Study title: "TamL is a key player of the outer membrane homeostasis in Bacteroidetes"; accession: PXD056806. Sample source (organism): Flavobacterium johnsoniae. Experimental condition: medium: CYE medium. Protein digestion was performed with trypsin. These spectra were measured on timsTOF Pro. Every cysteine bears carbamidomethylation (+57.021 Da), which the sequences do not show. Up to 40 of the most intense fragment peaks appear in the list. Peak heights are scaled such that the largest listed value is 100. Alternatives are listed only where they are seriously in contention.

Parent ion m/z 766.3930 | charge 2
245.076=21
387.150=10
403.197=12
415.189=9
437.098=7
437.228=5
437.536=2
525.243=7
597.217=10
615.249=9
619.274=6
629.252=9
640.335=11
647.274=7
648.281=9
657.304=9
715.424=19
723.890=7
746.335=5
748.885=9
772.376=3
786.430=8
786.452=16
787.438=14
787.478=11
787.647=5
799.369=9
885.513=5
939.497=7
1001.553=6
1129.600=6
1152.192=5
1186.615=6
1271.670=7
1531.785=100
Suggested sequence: SMLAEDVAPSRLDK
Probability: 60%
Other possibilities: none of these, probability 40%
Neutral mass: 1530.771 Da
Marked peaks:
ion	m/z
b4+	403.197
a6+	619.274
b6-H2O+	629.252
b6+	647.274
b7+	746.335
y7+	786.452
b8-H2O+	799.369
y8+	885.513
y10+	1129.600
parent+	1531.785